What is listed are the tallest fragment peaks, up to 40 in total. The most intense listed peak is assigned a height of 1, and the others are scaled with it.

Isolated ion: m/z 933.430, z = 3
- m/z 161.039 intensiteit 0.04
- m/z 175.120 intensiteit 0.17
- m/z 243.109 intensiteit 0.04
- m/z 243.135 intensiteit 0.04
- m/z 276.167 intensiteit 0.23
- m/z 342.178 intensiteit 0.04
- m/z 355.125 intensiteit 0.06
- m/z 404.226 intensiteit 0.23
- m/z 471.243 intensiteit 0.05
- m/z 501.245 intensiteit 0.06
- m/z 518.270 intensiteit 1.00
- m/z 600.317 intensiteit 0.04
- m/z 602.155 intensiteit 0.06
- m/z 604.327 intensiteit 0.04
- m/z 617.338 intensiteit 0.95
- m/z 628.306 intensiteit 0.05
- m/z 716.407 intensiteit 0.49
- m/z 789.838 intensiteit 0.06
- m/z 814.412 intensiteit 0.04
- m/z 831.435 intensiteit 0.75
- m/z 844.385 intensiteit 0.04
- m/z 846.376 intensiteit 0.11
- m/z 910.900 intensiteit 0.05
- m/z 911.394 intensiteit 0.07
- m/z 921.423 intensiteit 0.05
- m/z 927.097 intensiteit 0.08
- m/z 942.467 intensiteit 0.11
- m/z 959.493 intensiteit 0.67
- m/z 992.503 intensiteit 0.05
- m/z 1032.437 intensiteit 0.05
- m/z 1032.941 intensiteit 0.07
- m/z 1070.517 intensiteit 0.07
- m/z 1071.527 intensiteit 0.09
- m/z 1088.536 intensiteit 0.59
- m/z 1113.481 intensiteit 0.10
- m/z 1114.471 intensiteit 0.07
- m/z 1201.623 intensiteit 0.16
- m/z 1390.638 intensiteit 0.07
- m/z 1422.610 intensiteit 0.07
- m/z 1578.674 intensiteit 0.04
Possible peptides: {"[+42.0106]-ISHHISSC[+57.0215]DDRSC[+57.0215]IEQDVVNQTR": "99%"}
Elemental formula: C111H180N38O43S2
Theoretical neutral mass: 2797.2508 Da
Backbone bonds with an ion: 11 of 22
Protein: Gametocyte-specific factor 1 (GTSF1, Q8WW33)
Location: 64-86
Protein's organism: Homo sapiens
Measured neutral mass: 2797.268 Da
Order taken from the database: I1-S2, H3-C13
Labelled peaks: y1 at 175.120, y2 at 276.167, y3 at 404.226, y4 at 518.270, y5 at 617.338, y6 at 716.407, y7 at 831.435, y8 at 959.493, y9 at 1088.536, y10 at 1201.623, b2 at 243.135, y4-17 at 501.245, y5-17 at 600.317, y7-17 at 814.412, y8-17 at 942.467, y8-18^2 at 471.243, y9-18 at 1070.517, b15-18^2 at 911.394, b17-18^2 at 1032.941, int NQ at 243.109, int VNQ at 342.178, y9-18 13C at 1071.527

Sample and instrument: The sample was sourced from Homo sapiens. Acquired with HCD fragmentation.